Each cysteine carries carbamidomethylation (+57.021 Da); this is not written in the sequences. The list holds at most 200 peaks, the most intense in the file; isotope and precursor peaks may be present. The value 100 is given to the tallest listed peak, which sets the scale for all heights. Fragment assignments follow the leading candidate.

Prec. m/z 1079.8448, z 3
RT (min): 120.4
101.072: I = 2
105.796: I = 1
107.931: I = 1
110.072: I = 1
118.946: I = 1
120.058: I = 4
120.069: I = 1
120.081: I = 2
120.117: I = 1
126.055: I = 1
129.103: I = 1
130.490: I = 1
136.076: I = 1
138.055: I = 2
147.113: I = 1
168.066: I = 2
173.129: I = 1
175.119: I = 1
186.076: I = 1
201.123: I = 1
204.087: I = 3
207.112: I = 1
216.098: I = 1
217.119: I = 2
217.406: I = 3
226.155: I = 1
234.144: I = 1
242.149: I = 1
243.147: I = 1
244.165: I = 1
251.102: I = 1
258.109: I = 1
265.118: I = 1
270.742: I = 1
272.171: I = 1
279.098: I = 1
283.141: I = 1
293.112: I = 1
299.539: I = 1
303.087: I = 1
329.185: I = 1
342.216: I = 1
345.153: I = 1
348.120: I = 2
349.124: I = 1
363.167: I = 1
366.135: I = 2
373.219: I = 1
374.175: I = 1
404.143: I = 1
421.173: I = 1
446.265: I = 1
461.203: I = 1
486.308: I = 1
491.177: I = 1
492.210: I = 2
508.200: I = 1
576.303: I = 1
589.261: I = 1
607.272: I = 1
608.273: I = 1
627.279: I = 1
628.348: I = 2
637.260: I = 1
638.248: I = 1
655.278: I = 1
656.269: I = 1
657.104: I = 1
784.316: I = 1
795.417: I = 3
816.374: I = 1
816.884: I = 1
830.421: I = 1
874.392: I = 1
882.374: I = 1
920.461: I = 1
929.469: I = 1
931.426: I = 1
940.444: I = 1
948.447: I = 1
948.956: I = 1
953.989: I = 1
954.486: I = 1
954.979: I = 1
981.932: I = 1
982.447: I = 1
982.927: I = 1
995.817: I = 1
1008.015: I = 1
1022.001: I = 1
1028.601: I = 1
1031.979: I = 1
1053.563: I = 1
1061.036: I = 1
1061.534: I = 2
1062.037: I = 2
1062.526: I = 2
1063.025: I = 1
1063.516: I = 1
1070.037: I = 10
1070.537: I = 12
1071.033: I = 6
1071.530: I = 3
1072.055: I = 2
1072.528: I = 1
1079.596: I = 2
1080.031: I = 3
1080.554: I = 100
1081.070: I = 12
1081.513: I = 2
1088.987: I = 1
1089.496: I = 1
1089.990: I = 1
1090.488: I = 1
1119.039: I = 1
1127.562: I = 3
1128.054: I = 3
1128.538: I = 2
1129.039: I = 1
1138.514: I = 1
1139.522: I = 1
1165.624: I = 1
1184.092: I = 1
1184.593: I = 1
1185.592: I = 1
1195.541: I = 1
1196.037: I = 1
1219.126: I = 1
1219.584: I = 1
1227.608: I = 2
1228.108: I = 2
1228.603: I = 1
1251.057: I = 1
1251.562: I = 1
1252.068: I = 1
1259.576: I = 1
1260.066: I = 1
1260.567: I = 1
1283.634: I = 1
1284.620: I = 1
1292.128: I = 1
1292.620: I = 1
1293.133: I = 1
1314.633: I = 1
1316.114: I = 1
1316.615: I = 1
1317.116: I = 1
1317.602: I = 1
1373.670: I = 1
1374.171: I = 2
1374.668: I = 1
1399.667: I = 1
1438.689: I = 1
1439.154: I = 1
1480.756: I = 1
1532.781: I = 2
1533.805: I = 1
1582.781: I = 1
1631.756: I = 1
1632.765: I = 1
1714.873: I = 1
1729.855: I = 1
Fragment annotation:
  147.11 y1 +K
  244.17 y2 +P
  486.31 y4 +NK
  1165.62 y10
  1480.76 y12 +WE
  1070.04 y18 2+
  1184.09 y20 2+ +ID
  1227.61 y21 2+ +S
  1292.13 y22 2+ +E
  1373.67 y23 2+ +Y
  363.17 b3 +FSQ
  492.21 b4 +E
  655.28 b5 +Y
  784.32 b6 +E
  129.10 y1-H2O
  226.16 y2-H2O
  920.46 y15-NH3 2+
  1061.04 y18-H2O 2+
  1119.04 y19-NH3 2+
  345.15 b3-H2O
  637.26 b5-H2O
  638.25 b5-NH3
  207.11 a2
  627.28 a5
  283.14 int. PGQ
  342.22 int. VNK
  421.17 int. QEY
  101.07 Imm-Q
  110.07 Imm-H
  120.08 Imm-F
  136.08 Imm-Y
  1070.54 y18 2+ 13C
  1071.03 y18 2+ 13C2
  1071.53 y18 2+ 13C3
  1184.59 y20 2+ 13C
  1228.11 y21 2+ 13C
  1228.60 y21 2+ 13C2
  1292.62 y22 2+ 13C
  1293.13 y22 2+ 13C2
  1374.17 y23 2+ 13C
  1374.67 y23 2+ 13C2
Best match: FSQEYESIDPGQQFTWEHSNLEVNKPK, fairly high, 90%
Modifications: none
Matched intensity: 22%
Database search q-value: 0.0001
Neutral mass: 3236.513 Da
Order taken from the database: F1-Q3, I8-D9, P10-T15, W16-E17, H18-V23, N24-K25

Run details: Source species: Homo sapiens. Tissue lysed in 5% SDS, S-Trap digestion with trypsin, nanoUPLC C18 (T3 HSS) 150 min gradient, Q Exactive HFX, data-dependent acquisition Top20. Sample conditions: material: brain tissue; clinical group: idiopathic Parkinson's disease. Cleaved with trypsin. Ion dissociation was performed by HCD.